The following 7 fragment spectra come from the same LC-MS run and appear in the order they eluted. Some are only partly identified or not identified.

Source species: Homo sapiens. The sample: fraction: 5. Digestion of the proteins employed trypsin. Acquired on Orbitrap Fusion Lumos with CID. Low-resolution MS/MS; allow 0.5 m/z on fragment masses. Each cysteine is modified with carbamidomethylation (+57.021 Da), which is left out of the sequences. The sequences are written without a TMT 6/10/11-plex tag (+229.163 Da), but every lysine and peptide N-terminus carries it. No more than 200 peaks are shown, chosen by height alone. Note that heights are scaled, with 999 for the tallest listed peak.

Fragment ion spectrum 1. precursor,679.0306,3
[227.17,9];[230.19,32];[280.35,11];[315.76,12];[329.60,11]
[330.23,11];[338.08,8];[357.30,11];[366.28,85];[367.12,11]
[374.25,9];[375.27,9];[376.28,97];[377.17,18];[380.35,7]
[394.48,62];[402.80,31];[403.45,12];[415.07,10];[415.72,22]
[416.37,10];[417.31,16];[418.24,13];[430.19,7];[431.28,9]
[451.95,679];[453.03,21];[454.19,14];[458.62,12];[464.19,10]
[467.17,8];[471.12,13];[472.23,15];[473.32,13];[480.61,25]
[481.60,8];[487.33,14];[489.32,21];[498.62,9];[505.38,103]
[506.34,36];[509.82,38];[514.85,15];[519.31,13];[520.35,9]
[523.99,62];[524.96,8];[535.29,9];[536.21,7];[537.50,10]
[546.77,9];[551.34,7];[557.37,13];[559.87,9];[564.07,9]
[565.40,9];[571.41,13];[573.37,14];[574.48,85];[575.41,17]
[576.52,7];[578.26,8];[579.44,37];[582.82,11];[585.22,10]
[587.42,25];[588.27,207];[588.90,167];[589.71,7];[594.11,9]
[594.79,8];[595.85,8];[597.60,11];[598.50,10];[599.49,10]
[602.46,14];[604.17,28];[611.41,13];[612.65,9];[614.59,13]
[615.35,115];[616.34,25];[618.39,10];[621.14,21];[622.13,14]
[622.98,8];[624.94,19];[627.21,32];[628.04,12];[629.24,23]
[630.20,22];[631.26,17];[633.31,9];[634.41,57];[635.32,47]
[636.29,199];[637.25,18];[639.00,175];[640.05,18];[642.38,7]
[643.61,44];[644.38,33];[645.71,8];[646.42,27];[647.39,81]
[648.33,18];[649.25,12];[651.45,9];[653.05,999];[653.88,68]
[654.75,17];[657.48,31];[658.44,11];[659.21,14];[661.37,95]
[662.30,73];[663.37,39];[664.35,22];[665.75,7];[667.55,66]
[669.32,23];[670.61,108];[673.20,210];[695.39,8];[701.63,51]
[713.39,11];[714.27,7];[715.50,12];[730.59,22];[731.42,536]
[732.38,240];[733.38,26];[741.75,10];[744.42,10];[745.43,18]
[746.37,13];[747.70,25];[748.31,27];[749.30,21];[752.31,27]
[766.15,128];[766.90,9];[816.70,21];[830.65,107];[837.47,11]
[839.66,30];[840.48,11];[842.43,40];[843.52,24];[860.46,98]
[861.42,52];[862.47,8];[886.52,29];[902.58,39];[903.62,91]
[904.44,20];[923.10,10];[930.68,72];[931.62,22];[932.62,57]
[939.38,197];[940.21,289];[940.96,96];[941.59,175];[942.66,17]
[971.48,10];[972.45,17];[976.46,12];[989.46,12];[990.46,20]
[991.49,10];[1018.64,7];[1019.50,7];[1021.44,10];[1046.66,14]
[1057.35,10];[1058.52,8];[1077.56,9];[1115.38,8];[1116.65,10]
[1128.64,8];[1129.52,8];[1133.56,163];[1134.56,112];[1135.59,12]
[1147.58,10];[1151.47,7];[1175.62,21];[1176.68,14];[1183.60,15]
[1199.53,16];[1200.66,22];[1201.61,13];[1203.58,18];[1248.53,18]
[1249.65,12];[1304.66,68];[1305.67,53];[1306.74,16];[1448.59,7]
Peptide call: KAEN[+0.9840]GSEEPEEK, confident
Intensity explained: 50%
Cleavages seen: 8 of 11
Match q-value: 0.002
Taxon: Homo sapiens
Interpreted peaks: b8++ = 653.05, b4++ = 451.95, y4 = 731.42, y4 iso1 = 732.38, precursor-H2O+++ = 673.20, b7++ = 588.27, b5-H2O = 941.59, y8 = 1133.56, b10++ = 766.15, y8 iso1 = 1134.56, b11++ = 830.65, y2 = 505.38, y5 = 860.46, y1 = 376.28, y4++ = 366.28, b8 = 1304.66, b6++ = 523.99, y3 = 634.41, b8 iso1 = 1305.67, y5 iso1 = 861.42, y5-H2O = 842.43, b4 = 902.58, y2 iso1 = 506.34, b1 = 587.42, b7 = 1175.62, y1 iso1 = 377.17, b5-H2O iso1 = 942.66, b7 iso1 = 1176.68

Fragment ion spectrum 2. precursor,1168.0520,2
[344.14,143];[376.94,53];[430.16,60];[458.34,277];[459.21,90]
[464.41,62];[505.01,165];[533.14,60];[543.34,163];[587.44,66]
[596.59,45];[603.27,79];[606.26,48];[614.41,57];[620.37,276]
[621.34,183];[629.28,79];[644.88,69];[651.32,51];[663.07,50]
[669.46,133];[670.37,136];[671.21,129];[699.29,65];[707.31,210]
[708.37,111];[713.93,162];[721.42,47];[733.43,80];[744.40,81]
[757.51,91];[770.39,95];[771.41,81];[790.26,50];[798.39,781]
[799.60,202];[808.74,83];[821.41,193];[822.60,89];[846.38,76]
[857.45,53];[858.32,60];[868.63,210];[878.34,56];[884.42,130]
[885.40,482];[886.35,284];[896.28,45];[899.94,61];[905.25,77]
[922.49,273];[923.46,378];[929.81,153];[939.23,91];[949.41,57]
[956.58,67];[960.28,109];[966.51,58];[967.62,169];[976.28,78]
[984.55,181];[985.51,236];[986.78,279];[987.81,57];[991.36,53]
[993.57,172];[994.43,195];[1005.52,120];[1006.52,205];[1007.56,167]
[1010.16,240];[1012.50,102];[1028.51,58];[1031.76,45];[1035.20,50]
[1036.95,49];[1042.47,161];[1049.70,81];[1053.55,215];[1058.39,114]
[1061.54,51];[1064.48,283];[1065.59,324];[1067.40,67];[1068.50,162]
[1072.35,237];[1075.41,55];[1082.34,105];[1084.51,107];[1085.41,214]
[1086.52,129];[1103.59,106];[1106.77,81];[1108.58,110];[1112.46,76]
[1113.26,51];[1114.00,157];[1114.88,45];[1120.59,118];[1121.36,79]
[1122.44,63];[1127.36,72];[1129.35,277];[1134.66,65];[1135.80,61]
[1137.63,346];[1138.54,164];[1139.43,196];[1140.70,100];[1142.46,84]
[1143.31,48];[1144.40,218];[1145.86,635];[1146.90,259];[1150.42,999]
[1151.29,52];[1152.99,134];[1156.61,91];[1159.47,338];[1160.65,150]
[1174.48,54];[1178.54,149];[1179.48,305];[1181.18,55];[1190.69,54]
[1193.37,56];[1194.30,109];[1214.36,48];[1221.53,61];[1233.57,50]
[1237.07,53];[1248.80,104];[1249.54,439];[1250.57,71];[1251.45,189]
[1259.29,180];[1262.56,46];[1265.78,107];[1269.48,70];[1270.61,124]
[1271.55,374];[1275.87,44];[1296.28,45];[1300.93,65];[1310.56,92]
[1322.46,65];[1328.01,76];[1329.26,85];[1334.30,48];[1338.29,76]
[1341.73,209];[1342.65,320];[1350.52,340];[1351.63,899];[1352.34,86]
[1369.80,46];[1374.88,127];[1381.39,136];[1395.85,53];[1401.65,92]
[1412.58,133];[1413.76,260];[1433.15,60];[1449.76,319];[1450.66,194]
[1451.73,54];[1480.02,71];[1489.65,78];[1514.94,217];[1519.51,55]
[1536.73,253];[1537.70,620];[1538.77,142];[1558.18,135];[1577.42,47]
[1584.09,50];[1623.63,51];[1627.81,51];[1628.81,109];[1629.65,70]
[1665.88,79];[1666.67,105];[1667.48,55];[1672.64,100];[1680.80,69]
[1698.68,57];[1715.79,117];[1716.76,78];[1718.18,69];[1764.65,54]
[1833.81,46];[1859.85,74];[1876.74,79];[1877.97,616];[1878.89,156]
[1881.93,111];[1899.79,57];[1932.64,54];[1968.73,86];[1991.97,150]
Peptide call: NNPNESVTAN[+0.9840]AATNSPSCTR, leaning; or NNPNESVTANAATN[+0.9840]SPSCTR, doubtful; or NNPNESVTANAATNSPSCTR isolated at M+1, doubtful
Taxon: Homo sapiens
Interpreted peaks, taking the likeliest candidate: y13 = 1351.63, b5 = 798.39, y15 = 1537.70, y18 = 1877.97, b6 = 885.40, b10 = 1271.55, precursor-H2O++ = 1159.47, b11 = 1342.65, y11 = 1179.48, b6 iso1 = 886.35, y10 = 1064.48, b2 = 458.34, y5 = 620.37, y8 = 922.49, b12 = 1413.76, b8 = 1085.41, y6 = 707.31, y14 = 1450.66, y7 = 821.41, b7 = 984.55, y9 = 993.57, b8-NH3 = 1068.50, y18 iso1 = 1878.89, y19 = 1991.97, b1 = 344.14, y15 iso1 = 1538.77, b4 = 669.46, b8 iso1 = 1086.52, b15 = 1715.79, b17-H2O = 1881.93, y6 iso1 = 708.37, b14 = 1628.81, y16 = 1666.67, a5 = 770.39, b9 = 1156.61, b2 iso1 = 459.21, y7 iso1 = 822.60, y5-NH3 = 603.27, b15 iso1 = 1716.76, y18-H2O = 1859.85, b14 iso1 = 1629.65, a7 = 956.58, b7-H2O = 966.51, y16 iso1 = 1667.48, y14 iso1 = 1451.73, a6 = 857.45, b4-H2O = 651.32, y12-NH3 = 1233.57

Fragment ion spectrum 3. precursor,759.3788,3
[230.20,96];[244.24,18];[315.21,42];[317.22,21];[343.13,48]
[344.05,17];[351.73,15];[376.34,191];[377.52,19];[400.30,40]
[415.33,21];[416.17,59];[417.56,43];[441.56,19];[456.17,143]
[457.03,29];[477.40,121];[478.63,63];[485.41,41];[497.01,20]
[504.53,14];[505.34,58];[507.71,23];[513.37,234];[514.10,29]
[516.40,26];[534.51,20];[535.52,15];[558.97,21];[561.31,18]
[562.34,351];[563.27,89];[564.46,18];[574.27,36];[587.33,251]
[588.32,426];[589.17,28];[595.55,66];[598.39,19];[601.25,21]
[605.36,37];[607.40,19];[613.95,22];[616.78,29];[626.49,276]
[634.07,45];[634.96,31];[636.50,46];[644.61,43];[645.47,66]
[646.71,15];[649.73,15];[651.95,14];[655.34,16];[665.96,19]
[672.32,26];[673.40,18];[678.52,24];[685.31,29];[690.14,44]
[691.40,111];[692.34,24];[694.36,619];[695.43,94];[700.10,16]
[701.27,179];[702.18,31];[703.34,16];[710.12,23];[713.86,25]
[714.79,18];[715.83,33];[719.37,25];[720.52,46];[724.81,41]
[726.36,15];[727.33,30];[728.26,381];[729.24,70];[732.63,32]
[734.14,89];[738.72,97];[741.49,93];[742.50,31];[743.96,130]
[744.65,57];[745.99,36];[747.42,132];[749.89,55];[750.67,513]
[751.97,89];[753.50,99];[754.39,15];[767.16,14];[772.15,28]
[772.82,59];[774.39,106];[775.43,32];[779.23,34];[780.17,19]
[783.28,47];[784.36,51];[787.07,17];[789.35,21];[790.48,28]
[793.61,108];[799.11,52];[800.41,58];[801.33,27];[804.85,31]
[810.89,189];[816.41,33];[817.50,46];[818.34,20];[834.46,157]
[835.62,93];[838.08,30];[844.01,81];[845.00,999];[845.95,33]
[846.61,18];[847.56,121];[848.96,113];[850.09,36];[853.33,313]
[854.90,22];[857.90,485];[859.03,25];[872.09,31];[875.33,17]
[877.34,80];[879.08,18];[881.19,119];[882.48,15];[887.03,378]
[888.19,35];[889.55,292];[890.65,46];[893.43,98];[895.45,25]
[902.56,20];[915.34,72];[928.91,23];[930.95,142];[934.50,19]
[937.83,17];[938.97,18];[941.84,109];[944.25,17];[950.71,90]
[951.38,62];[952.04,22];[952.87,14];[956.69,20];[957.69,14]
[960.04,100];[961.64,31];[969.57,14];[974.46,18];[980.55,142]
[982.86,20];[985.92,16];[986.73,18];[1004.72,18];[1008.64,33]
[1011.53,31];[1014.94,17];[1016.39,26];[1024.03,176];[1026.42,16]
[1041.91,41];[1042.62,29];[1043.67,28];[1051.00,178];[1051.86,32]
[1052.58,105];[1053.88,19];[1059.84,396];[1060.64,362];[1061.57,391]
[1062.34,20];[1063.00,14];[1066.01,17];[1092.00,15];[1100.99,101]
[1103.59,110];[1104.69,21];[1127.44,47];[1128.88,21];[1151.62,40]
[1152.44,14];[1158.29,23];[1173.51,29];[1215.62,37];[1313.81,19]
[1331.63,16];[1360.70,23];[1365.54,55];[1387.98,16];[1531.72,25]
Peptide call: SVGDGETVEFDVVEGEK plus a sodium ion in place of a proton (+21.982 Da), site not determined, fairly confident
Interpreted peaks: y13++ = 845.00, b11++ = 694.36, b14++ = 857.90, b4 = 588.32, y3 = 562.34, y6 = 889.55, y8++ = 587.33, y1 = 376.34, y10++ = 701.27, y16++ = 980.55, y15++ = 930.95, b12++ = 743.96, b14-H2O++ = 848.96, y4 = 691.40, b9 = 1103.59, b13++ = 793.61, b6 = 774.39, precursor-H2O+++ = 753.50, y14-H2O++ = 893.43, y3 iso1 = 563.27, y11++ = 751.97, b5 = 645.47, b2 = 416.17, y2 = 505.34, y6 iso1 = 890.65, b6 iso1 = 775.43, y8 = 1173.51, y5 = 790.48, b4 iso1 = 589.17, y4 iso1 = 692.34, b1 = 317.22, b9 iso1 = 1104.69, y1 iso1 = 377.52

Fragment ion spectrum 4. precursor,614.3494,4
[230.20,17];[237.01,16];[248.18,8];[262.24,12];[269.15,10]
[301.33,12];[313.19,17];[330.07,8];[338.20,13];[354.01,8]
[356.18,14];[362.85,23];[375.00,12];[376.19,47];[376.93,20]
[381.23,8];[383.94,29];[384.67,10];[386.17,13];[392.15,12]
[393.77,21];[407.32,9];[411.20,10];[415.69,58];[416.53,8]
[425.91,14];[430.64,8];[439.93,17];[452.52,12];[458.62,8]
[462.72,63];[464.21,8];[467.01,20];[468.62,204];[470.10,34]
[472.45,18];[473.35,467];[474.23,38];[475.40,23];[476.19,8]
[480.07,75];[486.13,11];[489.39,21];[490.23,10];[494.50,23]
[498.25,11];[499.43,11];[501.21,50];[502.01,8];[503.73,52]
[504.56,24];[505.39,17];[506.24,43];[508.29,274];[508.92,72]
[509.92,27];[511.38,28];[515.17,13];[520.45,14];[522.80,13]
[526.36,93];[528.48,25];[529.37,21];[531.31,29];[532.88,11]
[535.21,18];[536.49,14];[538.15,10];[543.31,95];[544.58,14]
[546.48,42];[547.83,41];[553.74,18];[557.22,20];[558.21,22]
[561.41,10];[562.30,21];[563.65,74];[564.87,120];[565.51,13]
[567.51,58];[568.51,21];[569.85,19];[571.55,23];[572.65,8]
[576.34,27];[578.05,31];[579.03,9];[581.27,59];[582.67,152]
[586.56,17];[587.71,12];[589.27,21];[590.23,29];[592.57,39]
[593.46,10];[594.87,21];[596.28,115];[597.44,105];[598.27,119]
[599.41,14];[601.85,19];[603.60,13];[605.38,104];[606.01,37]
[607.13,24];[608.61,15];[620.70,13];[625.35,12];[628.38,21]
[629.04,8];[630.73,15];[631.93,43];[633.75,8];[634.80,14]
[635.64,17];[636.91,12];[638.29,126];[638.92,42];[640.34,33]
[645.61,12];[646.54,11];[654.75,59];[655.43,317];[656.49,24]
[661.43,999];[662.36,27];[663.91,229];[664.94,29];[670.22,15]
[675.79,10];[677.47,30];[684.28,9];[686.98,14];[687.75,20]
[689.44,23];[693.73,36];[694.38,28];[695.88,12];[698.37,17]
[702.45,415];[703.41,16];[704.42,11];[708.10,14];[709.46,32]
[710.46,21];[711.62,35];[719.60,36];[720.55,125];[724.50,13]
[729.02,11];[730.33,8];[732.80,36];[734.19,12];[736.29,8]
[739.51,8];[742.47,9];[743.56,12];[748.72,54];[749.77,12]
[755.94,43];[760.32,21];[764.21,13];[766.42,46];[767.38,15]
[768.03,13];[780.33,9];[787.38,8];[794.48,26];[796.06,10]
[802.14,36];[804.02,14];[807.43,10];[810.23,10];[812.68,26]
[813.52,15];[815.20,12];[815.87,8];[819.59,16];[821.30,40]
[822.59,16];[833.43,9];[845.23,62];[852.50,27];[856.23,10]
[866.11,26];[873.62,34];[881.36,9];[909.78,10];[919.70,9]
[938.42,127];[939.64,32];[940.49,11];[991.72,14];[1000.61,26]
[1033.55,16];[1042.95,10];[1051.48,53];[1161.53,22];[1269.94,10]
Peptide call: AFNFGN[+0.9840]GLQM[+15.9949]LGQKPK, fairly confident
Intensity explained: 32%
Cleavages seen: 10 of 15
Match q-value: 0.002
Taxon: Homo sapiens
Interpreted peaks: y2 = 473.35, y8++ = 702.45, y5++ = 508.29, b10++ = 663.91, y8+++ = 468.62, y12+++ = 582.67, b7 = 938.42, y7++ = 638.29, b11++ = 720.55, y6++ = 564.87, b8++ = 526.36, b8 = 1051.48, y1 = 376.19, b5 = 766.42, y2 iso1 = 474.23, y12++ = 873.62, b4 = 709.46, b3 = 562.30, b5 iso1 = 767.38

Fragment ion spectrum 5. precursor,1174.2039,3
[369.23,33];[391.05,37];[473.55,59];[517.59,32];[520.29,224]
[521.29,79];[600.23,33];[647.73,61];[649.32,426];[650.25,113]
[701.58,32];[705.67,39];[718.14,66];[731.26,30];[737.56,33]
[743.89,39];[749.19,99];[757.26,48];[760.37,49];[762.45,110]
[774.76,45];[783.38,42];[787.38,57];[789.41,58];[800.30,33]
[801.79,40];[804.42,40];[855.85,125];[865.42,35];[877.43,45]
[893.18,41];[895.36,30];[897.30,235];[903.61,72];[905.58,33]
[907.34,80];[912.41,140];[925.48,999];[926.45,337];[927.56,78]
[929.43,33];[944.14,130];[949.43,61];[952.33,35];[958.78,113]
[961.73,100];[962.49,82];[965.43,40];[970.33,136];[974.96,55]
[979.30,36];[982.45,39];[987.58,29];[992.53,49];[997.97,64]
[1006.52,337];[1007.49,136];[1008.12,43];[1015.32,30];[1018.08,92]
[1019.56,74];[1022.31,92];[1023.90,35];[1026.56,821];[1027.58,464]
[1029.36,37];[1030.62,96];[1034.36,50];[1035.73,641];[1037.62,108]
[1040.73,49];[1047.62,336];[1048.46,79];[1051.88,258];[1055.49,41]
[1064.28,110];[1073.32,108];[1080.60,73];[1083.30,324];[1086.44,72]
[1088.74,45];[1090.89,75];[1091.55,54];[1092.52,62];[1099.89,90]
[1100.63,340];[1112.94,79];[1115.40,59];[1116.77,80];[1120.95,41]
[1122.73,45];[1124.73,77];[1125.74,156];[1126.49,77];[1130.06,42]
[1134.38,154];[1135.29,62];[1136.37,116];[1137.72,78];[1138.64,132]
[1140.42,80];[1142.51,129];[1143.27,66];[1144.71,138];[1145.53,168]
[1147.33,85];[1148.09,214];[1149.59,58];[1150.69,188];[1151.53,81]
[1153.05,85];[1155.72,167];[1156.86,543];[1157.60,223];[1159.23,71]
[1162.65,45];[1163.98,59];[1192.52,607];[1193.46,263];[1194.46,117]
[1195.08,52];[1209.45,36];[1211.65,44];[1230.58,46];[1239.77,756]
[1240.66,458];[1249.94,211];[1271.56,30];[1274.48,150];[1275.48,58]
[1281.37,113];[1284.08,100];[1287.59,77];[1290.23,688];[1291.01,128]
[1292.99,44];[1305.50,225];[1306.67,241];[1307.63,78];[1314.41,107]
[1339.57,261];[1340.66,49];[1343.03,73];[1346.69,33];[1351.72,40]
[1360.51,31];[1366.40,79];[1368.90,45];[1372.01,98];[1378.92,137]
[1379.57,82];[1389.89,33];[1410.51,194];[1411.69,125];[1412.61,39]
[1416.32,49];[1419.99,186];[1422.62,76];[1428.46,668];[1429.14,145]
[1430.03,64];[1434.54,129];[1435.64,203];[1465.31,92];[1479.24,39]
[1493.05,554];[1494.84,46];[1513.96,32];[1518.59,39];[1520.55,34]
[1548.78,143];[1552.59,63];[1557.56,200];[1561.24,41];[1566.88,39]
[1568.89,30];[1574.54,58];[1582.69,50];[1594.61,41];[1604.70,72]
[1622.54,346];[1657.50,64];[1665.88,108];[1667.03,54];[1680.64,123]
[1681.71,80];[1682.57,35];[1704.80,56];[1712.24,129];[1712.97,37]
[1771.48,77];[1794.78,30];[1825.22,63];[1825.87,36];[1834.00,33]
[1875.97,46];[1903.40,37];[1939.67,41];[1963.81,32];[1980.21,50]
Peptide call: SISGSTYTPSEAGNELDM[+15.9949]ELGEEEVEEESR isolated at M+1, fairly confident
Intensity explained: 26%
Cleavages seen: 14 of 29
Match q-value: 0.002
Taxon: Homo sapiens
Interpreted peaks: b7 = 925.48, b8 = 1026.56, y10 = 1192.52, b8 iso1 = 1027.58, y5 = 649.32, b7 iso1 = 926.45, y8 = 1006.52, y10 iso1 = 1193.46, b11 = 1339.57, y11 = 1305.50, y4 = 520.29, y20++ or b20-H2O++ = 1155.72, b16++ = 912.41, b17++ or y16++ = 970.33, y8 iso1 = 1007.49, y12 = 1434.54, b15++ = 855.85, y5 iso1 = 650.25, b6 = 762.45, y17-H2O++ = 1018.08, y24++ = 1379.57, y4 iso1 = 521.29, y11-H2O = 1287.59, b11 iso1 = 1340.66, y7 = 877.43, y18++ = 1055.49

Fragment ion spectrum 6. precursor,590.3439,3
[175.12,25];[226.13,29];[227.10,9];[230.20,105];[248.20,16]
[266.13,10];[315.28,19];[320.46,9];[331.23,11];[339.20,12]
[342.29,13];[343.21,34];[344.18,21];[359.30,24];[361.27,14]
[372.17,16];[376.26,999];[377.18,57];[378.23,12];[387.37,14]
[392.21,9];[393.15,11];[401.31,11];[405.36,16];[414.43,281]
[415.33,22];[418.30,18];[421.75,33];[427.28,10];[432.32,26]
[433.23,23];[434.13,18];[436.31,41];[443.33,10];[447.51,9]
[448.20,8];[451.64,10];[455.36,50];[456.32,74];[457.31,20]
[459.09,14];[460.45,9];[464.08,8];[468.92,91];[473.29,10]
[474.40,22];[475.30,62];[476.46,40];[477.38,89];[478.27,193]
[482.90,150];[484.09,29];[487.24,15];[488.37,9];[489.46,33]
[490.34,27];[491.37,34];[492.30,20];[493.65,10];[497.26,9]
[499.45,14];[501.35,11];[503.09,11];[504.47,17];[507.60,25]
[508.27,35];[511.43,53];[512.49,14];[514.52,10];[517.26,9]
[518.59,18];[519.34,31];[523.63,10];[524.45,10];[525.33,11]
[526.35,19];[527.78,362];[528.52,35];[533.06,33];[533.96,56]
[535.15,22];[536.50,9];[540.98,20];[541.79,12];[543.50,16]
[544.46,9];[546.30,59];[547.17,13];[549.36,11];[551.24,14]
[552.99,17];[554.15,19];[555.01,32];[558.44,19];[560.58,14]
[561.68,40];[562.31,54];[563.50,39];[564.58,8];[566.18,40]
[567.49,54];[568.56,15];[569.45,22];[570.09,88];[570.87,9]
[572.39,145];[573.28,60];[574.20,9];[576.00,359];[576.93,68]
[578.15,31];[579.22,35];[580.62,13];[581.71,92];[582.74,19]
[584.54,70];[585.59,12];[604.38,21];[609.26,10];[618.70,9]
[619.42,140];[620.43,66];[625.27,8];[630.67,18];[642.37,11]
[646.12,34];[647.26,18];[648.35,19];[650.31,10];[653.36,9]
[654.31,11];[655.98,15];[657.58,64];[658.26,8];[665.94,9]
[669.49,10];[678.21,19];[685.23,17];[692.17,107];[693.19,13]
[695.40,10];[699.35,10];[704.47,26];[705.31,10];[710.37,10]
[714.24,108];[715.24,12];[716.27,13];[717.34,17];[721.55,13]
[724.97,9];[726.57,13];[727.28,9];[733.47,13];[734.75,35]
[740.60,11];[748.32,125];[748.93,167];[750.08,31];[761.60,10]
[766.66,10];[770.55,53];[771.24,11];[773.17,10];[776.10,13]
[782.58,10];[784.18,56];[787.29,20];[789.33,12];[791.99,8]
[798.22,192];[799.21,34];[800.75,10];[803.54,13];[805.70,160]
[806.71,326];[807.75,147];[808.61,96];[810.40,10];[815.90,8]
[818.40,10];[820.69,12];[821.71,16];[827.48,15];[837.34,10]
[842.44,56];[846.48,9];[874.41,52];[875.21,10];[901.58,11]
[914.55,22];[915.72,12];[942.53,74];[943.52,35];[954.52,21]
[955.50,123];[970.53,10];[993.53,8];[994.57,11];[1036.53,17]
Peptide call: LLYPPETGLFLVR + a sodium ion in place of a proton (+21.982 Da) (site open), fairly confident
Taxon: Homo sapiens
Interpreted peaks: y9++ = 527.78, y10++ = 576.00, b12++ = 798.22, y7 = 805.70, b6++ = 482.90, b3 = 619.42, b11++ = 748.32, y12++ = 714.24, b10++ = 692.17, b2 = 456.32, b3 iso1 = 620.43, b1 = 343.21, y6 = 704.47, y1 = 175.12, b2 iso1 = 457.31, y6 iso1 = 705.31

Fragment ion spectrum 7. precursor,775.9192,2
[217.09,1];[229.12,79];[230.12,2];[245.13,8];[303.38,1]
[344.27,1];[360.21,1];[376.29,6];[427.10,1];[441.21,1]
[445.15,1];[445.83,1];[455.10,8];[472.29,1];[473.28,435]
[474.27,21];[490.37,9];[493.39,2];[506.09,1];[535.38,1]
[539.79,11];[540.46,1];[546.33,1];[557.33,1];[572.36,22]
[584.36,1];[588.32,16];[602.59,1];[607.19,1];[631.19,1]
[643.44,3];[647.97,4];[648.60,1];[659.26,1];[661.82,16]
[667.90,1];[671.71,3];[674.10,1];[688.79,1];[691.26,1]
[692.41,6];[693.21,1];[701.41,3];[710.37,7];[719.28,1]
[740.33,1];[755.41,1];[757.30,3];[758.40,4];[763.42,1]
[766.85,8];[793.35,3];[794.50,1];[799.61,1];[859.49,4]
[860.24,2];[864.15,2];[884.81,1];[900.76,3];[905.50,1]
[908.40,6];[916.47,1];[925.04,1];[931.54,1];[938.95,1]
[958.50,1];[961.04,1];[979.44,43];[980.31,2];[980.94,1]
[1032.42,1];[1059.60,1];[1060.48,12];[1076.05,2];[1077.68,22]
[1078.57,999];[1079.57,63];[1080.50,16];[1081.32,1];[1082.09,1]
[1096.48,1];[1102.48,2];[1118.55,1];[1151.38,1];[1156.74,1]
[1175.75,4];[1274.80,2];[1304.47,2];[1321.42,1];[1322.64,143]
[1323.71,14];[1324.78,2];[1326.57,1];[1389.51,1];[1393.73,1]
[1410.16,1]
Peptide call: EFSVTDAVPFPI, fairly confident
Intensity explained: 88%
Cleavages seen: 3 of 11
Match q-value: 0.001
Taxon: Homo sapiens
Interpreted peaks: b8 = 1078.57, y4 = 473.28, b10 = 1322.64, y2 = 229.12, b8 iso1 = 1079.57, b7 = 979.44, y5 = 572.36, y4 iso1 = 474.27, b10 iso1 = 1323.71, b7 iso1 = 980.31